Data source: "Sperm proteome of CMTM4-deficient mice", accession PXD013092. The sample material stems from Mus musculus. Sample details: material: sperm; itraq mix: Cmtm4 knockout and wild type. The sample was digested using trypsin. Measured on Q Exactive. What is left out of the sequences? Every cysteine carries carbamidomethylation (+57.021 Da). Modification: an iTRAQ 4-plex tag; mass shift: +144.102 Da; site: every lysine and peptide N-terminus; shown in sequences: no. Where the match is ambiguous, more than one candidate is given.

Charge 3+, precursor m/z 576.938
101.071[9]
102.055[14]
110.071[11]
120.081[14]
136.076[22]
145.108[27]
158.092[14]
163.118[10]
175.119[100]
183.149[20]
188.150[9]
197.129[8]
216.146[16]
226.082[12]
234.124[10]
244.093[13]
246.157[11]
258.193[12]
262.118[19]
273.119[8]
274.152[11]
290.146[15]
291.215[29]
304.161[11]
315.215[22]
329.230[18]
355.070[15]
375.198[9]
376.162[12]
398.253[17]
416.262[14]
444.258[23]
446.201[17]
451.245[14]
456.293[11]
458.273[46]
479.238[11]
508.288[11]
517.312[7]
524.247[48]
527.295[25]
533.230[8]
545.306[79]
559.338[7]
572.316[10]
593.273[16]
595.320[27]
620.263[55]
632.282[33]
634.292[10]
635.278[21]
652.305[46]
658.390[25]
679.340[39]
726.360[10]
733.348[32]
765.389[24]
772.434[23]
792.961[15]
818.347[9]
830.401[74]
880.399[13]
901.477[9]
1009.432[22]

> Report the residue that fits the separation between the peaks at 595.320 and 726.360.
The match is methionine (M): gap 131.040, residue mass 131.040.

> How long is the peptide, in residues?
14 residues.

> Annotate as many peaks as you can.
101.071 is immonium Q, 136.076 is immonium Y, 145.108 is cleaved tag, 158.092 is y1-NH3, 175.119 is y1, 188.150 is a1, 216.146 is b1, 329.230 is b2, 416.262 is a3, 444.258 is b3, 508.288 is y4, 572.316 is b4, 595.320 is y5, 726.360 is y6

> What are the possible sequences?
ALDQSDNDMSAVYR
Probability: 99%

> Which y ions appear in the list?
y1, y4, y5 and y6.

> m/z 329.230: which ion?
m/z 329.230 is due to b2, that is, the first 2 residues (AL), charge 1+.

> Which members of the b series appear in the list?
b1, b2, b3 and b4.

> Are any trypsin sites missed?
It has none.